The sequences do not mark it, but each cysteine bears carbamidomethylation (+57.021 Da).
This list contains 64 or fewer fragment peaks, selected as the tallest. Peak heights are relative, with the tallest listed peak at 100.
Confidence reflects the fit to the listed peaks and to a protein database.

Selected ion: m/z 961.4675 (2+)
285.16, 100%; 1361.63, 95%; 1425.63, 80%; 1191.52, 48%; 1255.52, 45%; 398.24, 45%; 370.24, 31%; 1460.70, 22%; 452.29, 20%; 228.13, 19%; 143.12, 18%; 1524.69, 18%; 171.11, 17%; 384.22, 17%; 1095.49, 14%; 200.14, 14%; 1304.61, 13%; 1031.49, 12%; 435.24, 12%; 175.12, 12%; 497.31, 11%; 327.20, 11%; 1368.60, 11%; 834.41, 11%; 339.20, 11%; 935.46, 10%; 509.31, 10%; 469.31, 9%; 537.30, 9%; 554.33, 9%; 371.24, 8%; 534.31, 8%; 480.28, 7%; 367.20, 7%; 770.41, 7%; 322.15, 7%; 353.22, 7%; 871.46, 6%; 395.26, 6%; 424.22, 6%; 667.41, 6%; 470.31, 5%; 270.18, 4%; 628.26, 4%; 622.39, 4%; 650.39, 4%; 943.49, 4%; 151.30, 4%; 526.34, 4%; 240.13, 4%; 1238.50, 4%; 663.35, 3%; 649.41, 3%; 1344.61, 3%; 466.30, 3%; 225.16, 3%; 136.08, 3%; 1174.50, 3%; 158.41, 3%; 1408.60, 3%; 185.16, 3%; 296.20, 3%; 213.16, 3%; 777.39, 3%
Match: GINLVGICCTGNEVLM(+15.99)R, 0.99
Modifications: oxidation on M16
Theoretical neutral mass: 1920.9220 Da
Precursor mass error: -0.8 ppm
Bond coverage: 15 of 16
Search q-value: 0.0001
Measured neutral mass: 1920.920 Da
Stretches of unproven order: G1-I2
Peak labels:
- 175.12: y1
- 322.15: y2
- 435.24: y3
- 534.31: y4
- 663.35: y5
- 777.39: y6
- 834.41: y7
- 935.46: y8
- 1095.49: y9
- 1255.52: y10
- 628.26: y10++
- 1368.60: y11
- 1425.63: y12
- 1524.69: y13
- 171.11: b2
- 285.16: b3
- 398.24: b4
- 497.31: b5
- 554.33: b6
- 667.41: b7
- 371.24: y3-CH4SO
- 470.31: y4-CH4SO
- 770.41: y7-CH4SO
- 871.46: y8-CH4SO
- 1031.49: y9-CH4SO
- 1191.52: y10-CH4SO
- 1238.50: y10-NH3
- 1304.61: y11-CH4SO
- 1361.63: y12-CH4SO
- 1408.60: y12-NH3
- 1460.70: y13-CH4SO
- 480.28: b5-NH3
- 537.30: b6-NH3
- 650.39: b7-NH3
- 143.12: a2
- 370.24: a4
- 469.31: a5
- 526.34: a6
- 185.16: internal LV-CO
- 200.14: internal IN-CO
- 213.16: internal LV
- 228.13: internal IN
- 270.18: internal LVG
- 327.20: internal NLV
- 384.22: internal NLVG

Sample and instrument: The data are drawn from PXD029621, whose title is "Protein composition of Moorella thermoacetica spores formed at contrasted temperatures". Organism of origin: Moorella thermoacetica ATCC 39073. The sample: strain: ATCC 39073; material: spores; treatment: sporulation at 55 °C; medium: meat liver agar; extract: total spore protein extract. Protease used: trypsin. Instrument and fragmentation method: Exactive Plus, HCD.